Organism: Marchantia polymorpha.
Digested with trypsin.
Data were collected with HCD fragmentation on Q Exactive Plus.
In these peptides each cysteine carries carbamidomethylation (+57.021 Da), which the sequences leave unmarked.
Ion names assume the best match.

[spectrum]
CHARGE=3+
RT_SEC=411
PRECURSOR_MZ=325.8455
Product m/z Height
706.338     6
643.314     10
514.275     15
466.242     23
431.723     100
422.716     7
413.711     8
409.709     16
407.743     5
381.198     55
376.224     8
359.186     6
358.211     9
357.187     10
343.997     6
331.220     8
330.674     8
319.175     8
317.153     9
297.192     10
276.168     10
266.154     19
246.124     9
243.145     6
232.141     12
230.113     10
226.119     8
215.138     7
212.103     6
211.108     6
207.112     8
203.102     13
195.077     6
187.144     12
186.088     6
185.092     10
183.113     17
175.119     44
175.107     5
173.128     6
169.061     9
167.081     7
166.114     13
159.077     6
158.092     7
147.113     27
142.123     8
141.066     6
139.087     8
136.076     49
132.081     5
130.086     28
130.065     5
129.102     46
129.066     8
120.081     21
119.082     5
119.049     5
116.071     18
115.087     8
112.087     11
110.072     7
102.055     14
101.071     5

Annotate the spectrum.
- Imm-E, 102.06
- Imm-R-NH3, 112.09
- y1-NH3, 158.09
- y2(2+), 166.11
- y1, 175.12
- a2, 187.14
- b2, 215.14
- y4(2+), 266.15
- y5(2+), 330.67
- y2, 331.22
- internal AER, 357.19
- y6(2+), 381.20
- y7-H2O(2+), 422.72
- y7(2+), 431.72
- y4-NH3, 514.28
- y5-NH3, 643.31

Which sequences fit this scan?
ITTEAERR
Reliability: 99%

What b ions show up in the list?
b2.

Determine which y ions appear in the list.
y1, y2, y4, y5, y6 and y7.

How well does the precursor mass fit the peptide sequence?
Referenced to the computed m/z of 325.8454, the error is +0.2 ppm.

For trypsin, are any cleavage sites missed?
It contains 1, located after R7.